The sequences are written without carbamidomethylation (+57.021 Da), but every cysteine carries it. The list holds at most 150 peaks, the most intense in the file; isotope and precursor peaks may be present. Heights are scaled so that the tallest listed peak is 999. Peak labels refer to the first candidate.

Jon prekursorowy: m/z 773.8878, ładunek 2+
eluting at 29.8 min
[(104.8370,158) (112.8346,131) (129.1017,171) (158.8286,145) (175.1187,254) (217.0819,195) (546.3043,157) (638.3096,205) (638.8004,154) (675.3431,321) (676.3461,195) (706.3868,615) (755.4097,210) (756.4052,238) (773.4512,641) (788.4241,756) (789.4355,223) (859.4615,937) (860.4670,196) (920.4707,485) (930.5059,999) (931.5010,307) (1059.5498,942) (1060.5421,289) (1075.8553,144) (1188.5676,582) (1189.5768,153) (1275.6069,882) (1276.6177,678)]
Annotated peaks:
y(8) 930.5059
y(9) 1059.5498
y(7) 859.4615
y(11) 1275.6069
y(6) 788.4241
y(11)+i 1276.6177
y(10) 1188.5676
y(5) 675.3431
y(8)+i 931.5010
y(1) 175.1187
y(11)(2+) 638.3096
y(7)+i 860.4670
y(5)+i 676.3461
int(SE) 217.0819
y(4) 546.3043
y(10)+i 1189.5768
Best candidate: TGISEEAAIEENKR [near certain, 99%]
Modifications: none | Elemental formula: C63H107N19O26 | Monoisotopic mass: 1545.7635 Da | Mass error: -1.6 ppm | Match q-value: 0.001 | Precursor neutral mass: 1545.761 Da | Stretches of unproven order: T1-I3, E11-K13

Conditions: The origin of the sample is Homo sapiens. Protease used: trypsin. Instrument | Q Exactive.